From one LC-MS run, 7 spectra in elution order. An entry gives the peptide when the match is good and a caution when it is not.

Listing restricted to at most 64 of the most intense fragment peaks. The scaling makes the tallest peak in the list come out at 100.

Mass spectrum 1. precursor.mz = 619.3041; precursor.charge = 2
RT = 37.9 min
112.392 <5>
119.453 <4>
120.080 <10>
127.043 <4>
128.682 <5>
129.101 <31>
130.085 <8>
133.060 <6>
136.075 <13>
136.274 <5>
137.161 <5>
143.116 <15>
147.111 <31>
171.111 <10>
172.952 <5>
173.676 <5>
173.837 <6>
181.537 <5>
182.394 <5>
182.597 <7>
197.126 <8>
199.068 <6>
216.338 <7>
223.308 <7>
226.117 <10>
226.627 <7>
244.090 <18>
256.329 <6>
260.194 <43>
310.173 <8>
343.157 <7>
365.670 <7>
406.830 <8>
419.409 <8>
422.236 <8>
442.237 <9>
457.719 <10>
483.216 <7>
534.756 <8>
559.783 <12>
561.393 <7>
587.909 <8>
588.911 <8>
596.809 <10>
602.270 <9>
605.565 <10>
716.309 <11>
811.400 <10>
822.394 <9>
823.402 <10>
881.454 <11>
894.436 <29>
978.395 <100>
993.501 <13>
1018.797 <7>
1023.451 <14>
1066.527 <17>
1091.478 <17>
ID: (cam)-RLDC(cam)NFDIK [45%] or RLD(cam)C(cam)NFDIK [15%]
Positional isomers that this scan does not fully resolve.
Neutral mass: 1236.594 Da
Interpreted peaks, assuming the first: 120.080 (immonium F) | 129.101 (y1-H2O) | 130.085 (y1-NH3) | 147.111 (y1) | 260.194 (y2) | 442.237 (b3) | 602.270 (b4) | 716.309 (b5) | 978.395 (b7) | 1091.478 (b8)

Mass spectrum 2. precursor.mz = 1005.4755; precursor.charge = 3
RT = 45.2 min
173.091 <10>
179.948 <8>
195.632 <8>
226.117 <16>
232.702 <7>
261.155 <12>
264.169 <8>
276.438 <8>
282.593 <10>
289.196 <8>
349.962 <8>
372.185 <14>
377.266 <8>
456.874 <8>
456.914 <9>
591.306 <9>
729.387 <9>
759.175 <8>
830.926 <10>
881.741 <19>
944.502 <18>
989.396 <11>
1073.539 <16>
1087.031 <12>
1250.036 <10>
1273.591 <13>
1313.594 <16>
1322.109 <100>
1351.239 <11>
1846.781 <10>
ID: ATAQPPTETGESSQAEENIEAVDETK(cam)PK [15%] or ATAQPPTETGESSQAEENIEAVD(cam)ETKPK [10%] or ATAQPPTETGESSQAEENIEAVDE(cam)TKPK [10%]
Positional isomers that this scan does not fully resolve.
Neutral mass: 3013.405 Da
Interpreted peaks, assuming the first: 173.091 (b2) | 226.117 (b3-H2O) | 372.185 (b4) | 944.502 (y8) | 1073.539 (y9) | 1273.591 (y23 2+) | 1313.594 (y24-NH3 2+) | 1322.109 (y24 2+)

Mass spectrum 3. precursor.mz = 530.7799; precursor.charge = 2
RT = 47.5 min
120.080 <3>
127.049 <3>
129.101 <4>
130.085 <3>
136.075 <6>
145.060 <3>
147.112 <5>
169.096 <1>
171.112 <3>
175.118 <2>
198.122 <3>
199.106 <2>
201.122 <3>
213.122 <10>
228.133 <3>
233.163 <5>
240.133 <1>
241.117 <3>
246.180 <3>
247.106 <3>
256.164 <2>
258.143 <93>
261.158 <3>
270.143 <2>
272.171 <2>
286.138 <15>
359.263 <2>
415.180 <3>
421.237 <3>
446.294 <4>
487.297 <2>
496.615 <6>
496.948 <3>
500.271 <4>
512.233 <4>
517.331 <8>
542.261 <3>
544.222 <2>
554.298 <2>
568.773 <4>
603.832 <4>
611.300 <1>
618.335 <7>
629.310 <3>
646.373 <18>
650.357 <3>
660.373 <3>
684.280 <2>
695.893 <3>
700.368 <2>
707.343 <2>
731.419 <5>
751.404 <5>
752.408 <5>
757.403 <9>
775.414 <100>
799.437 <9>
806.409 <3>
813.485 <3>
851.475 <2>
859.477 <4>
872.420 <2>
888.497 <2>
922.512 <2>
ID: (cam)-DIEEASLVK [65%] or D(cam)IEEASLVK [20%]
Positional isomers that this scan does not fully resolve.
Neutral mass: 1059.545 Da
Interpreted peaks, assuming the first: 129.101 (y1-H2O) | 130.085 (y1-NH3) | 145.060 (a1) | 147.112 (y1) | 201.122 (int. SL) | 246.180 (y2) | 258.143 (a2) | 286.138 (b2) | 359.263 (y3) | 415.180 (b3) | 446.294 (y4) | 517.331 (y5) | 544.222 (b4) | 646.373 (y6) | 684.280 (b6-H2O) | 757.403 (y7-H2O) | 775.414 (y7) | 888.497 (y8)

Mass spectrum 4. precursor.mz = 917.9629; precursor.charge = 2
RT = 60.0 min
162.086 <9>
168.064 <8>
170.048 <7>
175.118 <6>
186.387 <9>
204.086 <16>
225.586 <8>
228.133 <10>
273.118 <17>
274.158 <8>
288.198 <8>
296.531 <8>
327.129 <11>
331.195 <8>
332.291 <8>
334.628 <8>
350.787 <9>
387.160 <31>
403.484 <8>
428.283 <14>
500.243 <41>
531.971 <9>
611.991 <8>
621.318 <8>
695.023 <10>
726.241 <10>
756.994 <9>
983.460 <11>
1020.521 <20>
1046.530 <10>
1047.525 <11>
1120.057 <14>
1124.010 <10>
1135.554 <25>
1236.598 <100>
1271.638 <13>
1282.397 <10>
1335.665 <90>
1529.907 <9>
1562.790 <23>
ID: (cam)-SQNIVTDSSSLSAEAIR [65%]
Neutral mass: 1833.911 Da
Interpreted peaks: 175.118 (y1) | 228.133 (int. NI) | 273.118 (b2) | 288.198 (y2) | 387.160 (b3) | 500.243 (b4) | 1020.521 (y10) | 1135.554 (y11) | 1236.598 (y12) | 1335.665 (y13) | 1562.790 (y15)

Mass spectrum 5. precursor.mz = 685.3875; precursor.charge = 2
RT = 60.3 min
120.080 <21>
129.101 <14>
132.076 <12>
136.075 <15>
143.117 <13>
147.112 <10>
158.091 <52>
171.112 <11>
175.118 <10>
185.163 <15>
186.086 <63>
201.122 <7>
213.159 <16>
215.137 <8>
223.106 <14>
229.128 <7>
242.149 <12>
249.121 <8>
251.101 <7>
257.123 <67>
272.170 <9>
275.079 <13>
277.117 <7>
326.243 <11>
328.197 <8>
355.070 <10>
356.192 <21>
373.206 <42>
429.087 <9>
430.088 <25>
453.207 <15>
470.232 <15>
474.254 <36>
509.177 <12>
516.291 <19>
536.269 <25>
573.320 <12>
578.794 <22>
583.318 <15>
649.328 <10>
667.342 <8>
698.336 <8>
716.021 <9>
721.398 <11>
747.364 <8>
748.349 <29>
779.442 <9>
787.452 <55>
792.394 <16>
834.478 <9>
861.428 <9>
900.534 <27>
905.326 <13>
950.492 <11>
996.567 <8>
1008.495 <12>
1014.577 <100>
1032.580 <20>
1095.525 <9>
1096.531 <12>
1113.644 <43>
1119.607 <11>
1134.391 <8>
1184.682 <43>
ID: (cam)-GAAVNLTLVTPEK [70%]
Neutral mass: 1368.760 Da
Interpreted peaks: 129.101 (y1-H2O) | 143.117 (int. AV-CO) | 147.112 (y1) | 158.091 (a2) | 171.112 (int. AV) | 185.163 (int. LV-CO) | 186.086 (b2) | 201.122 (int. VT) | 213.159 (int. LV) | 215.137 (int. LT) | 229.128 (a3) | 242.149 (int. AAV) | 257.123 (b3) | 328.197 (a4) | 356.192 (b4) | 373.206 (y3) | 453.207 (b5-NH3) | 470.232 (b5) | 474.254 (y4) | 573.320 (y5) | 583.318 (b6) | 667.342 (b7-NH3) | 779.442 (b8-H2O) | 787.452 (y7) | 900.534 (y8) | 996.567 (y9-H2O) | 1014.577 (y9) | 1113.644 (y10) | 1184.682 (y11)

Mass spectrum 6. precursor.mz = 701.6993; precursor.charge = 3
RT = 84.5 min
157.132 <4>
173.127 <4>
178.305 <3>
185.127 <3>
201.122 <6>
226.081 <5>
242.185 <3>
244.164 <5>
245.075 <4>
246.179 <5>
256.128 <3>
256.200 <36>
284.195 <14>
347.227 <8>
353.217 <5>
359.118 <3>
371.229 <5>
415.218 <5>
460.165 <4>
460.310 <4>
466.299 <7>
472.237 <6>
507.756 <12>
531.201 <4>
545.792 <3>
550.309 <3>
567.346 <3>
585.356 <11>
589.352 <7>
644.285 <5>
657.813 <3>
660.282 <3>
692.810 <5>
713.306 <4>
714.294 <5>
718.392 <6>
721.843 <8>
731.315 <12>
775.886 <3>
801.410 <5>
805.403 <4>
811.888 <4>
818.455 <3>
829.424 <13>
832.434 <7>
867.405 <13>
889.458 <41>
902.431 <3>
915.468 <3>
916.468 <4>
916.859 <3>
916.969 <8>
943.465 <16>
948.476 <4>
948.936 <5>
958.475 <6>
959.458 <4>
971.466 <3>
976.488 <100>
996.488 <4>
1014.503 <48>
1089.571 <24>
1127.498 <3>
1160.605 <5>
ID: (cam)-LISLTDENALSGNEELTVK [70%]
Neutral mass: 2102.076 Da
Interpreted peaks: 157.132 (int. AL-CO) | 173.127 (int. IS-CO) | 185.127 (int. AL) | 201.122 (int. IS) | 245.075 (int. DE) | 246.179 (y2) | 256.200 (a2) | 284.195 (b2) | 347.227 (y3) | 353.217 (b3-H2O) | 359.118 (int. DEN) | 371.229 (b3) | 460.165 (int. TDEN) | 460.310 (y4) | 466.299 (b4-H2O) | 567.346 (b5-H2O) | 585.356 (b5) | 589.352 (y5) | 718.392 (y6) | 829.424 (b7) | 832.434 (y7) | 889.458 (y8) | 915.468 (a8) | 916.468 (a8 iso1) | 943.465 (b8) | 958.475 (y9-H2O) | 959.458 (y9-NH3) | 976.488 (y9) | 996.488 (b9-H2O) | 1014.503 (b9) | 1089.571 (y10) | 1160.605 (y11)

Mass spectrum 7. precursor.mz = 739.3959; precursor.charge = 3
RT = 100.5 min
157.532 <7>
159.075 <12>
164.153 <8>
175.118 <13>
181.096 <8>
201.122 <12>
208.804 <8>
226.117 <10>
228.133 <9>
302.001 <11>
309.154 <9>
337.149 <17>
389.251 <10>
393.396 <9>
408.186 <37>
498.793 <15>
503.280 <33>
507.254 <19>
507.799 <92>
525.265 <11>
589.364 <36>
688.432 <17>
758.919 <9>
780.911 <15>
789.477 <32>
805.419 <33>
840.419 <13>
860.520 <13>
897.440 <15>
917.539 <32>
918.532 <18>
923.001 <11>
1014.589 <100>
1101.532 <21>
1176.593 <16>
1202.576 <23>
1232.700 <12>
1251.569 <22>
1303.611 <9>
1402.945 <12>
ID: EPAGAVIW(ox)GFGTPGATVTVTLR [70%]
Neutral mass: 2215.166 Da
Interpreted peaks: 159.075 (int. GT) | 175.118 (y1) | 201.122 (int. TV) | 226.117 (int. PAG) | 228.133 (int. GAV) | 337.149 (b4-H2O) | 389.251 (y3) | 408.186 (b5-H2O) | 498.793 (y10-H2O 2+) | 507.254 (b6-H2O) | 507.799 (y10 2+) | 525.265 (b6) | 589.364 (y5) | 688.432 (y6) | 780.911 (y15-H2O 2+) | 789.477 (y7) | 840.419 (b8) | 860.520 (y8) | 897.440 (b9) | 917.539 (y9) | 923.001 (y18-NH3 2+) | 1014.589 (y10) | 1101.532 (b11) | 1202.576 (b12)

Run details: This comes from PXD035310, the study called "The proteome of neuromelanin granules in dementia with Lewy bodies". The biological material was derived from Homo sapiens. Digestion of the proteins employed trypsin. Setup: Orbitrap Fusion Lumos, HCD.